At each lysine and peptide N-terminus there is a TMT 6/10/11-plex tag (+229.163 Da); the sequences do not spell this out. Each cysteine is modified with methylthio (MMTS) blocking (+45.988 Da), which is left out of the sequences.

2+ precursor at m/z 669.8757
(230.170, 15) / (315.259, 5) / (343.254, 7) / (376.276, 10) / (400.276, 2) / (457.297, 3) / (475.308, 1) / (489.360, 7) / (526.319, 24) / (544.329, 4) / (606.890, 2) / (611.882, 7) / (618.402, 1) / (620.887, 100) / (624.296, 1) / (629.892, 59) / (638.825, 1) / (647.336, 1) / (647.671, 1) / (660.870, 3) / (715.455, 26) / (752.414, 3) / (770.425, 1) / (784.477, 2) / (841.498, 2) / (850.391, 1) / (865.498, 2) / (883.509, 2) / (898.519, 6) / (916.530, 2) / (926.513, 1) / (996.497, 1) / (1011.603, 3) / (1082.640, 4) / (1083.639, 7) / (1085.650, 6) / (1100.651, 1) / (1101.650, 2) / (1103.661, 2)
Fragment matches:
mz,ion
376.276,y1
489.360,y2
618.402,y3
715.455,y4
996.497,y7
343.254,b1
400.276,b2
457.297,b3
624.296,b4
850.391,b6
784.477,y5-H3PO4
841.498,y6-H3PO4
898.519,y7-H3PO4
526.319,b4-H3PO4
752.414,b6-H3PO4
865.498,b7-H3PO4
315.259,a1
620.887,precursor-H3PO4^2+
660.870,precursor-H2O^2+
230.170,tag ion
Leading candidate: IGGS[Phospho]PEIK (confidence 99%)
Formula: C51[13C]8H102N11[15N]2O19P
Calculated mass: 1337.7362 Da
Precursor mass error: +0.5 ppm
Cleavages seen: 7 of 7
Protein: Titin (Ttn, A2ASS6)
Location: 8217-8224
Organism: Mus musculus
Neutral mass: 1337.737 Da

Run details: Sample source (organism): Mus musculus. The sample: strain: C57BL/6J; material: quadriceps muscle; extract: TiO2 phosphopeptide enrichment (acetyl-lysine flow-through); sex: male; mixed groups: young, aged, aged + Corylin, pooled reference. The sample was digested using trypsin. Spectra were acquired on Orbitrap Fusion Lumos.